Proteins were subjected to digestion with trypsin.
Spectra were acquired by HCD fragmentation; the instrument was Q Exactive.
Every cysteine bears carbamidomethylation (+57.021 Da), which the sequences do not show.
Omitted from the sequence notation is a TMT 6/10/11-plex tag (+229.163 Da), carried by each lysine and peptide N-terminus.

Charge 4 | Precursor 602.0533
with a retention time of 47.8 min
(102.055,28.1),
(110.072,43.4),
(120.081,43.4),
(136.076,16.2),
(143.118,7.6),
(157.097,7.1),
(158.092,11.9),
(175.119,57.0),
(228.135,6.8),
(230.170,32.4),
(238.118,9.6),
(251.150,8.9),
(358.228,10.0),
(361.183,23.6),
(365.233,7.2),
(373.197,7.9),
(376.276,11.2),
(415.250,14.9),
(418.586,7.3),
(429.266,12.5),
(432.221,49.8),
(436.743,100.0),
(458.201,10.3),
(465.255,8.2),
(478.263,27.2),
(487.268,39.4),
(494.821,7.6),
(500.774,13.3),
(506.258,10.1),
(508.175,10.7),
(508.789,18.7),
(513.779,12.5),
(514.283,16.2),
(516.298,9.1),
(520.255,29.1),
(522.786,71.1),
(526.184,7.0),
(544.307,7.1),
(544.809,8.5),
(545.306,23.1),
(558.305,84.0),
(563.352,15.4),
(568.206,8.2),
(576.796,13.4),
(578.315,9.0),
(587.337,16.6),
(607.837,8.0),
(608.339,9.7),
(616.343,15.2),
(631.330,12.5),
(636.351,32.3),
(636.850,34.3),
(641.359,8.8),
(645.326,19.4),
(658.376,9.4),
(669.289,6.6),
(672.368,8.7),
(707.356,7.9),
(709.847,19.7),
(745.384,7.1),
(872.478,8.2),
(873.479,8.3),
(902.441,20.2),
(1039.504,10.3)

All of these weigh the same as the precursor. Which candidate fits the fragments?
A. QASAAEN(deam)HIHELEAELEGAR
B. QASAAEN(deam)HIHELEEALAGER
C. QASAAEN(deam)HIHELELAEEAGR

QASAAEN(deam)HIHELEEALAGER, candidate B. Matched b and y ions per candidate: 16 for A, 18 for B and 15 for C.

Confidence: 0.98
Peak labels: Imm-E (102.055), Imm-H (110.072), y1-NH3 (158.092), y1 (175.119), whole tag (230.170), b1 (358.228), y3 (361.183), y7++ (373.197), b2 (429.266), y4 (432.221), b3 (516.298), b8++ (520.255), y5 (545.306), b9++ (576.796), b4 (587.337), y6 (616.343), b10++ (645.326), b5 (658.376), b11++ (709.847), y7 (745.384), b7 (902.441), b8 (1039.504)